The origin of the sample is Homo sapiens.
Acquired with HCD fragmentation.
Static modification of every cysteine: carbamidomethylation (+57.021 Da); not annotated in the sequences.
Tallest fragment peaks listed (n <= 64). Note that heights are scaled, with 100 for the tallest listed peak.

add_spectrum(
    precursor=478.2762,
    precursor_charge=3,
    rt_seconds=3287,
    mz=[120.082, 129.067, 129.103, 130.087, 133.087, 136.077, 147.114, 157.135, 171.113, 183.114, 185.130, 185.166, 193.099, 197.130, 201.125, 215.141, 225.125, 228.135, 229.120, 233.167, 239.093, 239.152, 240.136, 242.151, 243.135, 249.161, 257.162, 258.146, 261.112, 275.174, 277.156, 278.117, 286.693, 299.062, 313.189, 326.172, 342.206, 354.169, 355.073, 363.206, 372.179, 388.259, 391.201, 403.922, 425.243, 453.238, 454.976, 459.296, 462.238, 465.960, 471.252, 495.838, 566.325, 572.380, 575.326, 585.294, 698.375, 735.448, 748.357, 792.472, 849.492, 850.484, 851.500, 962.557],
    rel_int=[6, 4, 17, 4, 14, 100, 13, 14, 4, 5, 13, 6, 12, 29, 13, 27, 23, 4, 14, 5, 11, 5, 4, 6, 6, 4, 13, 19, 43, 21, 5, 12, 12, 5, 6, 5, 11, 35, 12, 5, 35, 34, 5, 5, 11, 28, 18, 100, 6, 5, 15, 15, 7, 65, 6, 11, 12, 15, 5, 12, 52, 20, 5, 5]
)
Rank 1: EIEVIGGYLALQK
ID confidence: very high, 99%
PTMs: none | Chemical formula: C66H109N15O20 | Precursor error: +6.6 ppm | Explained intensity: 74% | Protein match: Taperin (TPRN, Q4KMQ1) | Position in protein: 551-563 | Taxon: Homo sapiens | Measured neutral mass: 1431.807 Da | Order not shown by the fragments: E1-I2
Fragment ions:
- y1 +K, 147.114
- y2 +Q, 275.174
- y3 +L, 388.259
- y4 +A, 459.296
- y5 +L, 572.380
- y5++, 286.693
- y6 +Y, 735.448
- y7 +G, 792.472
- y8 +G, 849.492
- y8++, 425.243
- b2 +EI, 243.135
- b3 +E, 372.179
- b4 +V, 471.252
- b7 +IGG, 698.375
- y1-H2O, 129.103
- y1-NH3, 130.087
- y2-H2O, 257.162
- y2-NH3, 258.146
- b2-H2O, 225.125
- b3-H2O, 354.169
- b4-H2O, 453.238
- b5-H2O, 566.325
- a2, 215.141
- int(LA-CO), 157.135
- int(IG), 171.113
- int(LA), 185.130
- int(EV-CO), 201.125
- int(IGG), 228.135
- int(EV), 229.120
- int(LQ), 242.151
- int(YL-CO), 249.161
- int(YL), 277.156
- int(GGY), 278.117
- int(ALQ), 313.189
- int(IEV), 342.206
- int(IGGY), 391.201
- immonium Y, 136.077